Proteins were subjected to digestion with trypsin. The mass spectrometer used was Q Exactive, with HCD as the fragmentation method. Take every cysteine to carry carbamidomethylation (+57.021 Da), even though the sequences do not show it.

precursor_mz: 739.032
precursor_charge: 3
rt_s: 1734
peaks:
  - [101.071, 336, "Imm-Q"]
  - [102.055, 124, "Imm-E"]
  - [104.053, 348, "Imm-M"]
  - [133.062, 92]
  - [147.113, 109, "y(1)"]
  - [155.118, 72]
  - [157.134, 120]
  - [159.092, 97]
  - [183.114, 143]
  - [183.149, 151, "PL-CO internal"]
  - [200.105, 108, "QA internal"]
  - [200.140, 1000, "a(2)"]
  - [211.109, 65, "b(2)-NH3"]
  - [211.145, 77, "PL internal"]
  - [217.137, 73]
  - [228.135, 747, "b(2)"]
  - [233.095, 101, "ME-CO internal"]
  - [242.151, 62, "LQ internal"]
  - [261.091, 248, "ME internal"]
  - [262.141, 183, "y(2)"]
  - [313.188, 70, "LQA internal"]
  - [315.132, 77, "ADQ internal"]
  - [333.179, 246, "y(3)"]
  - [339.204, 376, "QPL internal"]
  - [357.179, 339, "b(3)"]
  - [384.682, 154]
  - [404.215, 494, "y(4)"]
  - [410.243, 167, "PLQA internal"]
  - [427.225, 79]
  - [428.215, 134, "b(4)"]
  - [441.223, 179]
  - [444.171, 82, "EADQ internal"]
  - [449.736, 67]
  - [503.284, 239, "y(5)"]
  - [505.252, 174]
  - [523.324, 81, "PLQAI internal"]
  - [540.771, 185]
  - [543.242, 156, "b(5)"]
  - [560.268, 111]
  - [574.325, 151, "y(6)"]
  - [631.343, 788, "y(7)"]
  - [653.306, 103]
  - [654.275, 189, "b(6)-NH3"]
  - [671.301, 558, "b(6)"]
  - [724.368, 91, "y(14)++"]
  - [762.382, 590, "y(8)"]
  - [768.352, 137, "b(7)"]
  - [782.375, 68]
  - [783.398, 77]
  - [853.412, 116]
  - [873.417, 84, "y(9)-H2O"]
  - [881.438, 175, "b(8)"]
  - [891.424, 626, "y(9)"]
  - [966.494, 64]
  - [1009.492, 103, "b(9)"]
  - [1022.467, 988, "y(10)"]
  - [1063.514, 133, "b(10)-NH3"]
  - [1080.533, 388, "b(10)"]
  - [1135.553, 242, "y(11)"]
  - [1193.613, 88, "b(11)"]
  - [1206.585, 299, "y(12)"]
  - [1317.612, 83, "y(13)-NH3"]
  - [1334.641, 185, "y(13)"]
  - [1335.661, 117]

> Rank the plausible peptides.
NLEADQPLQAIMEMGAVAADK (prob. 0.99)

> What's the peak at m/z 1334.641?
The m/z 1334.641 peak is y(13), meaning the last 13 residues (QAIMEMGAVAADK), charge 1+.

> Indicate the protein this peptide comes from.
BAG family molecular chaperone regulator 3 (BAG3, O95817), residues 514 to 534.

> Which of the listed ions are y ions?
y1, y2, y3, y4, y5, y6, y7, y8, y9, y10, y11, y12, y13 and y14.

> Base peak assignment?
m/z 200.140 is a(2): the first 2 residues (NL), charge 1+, minus CO.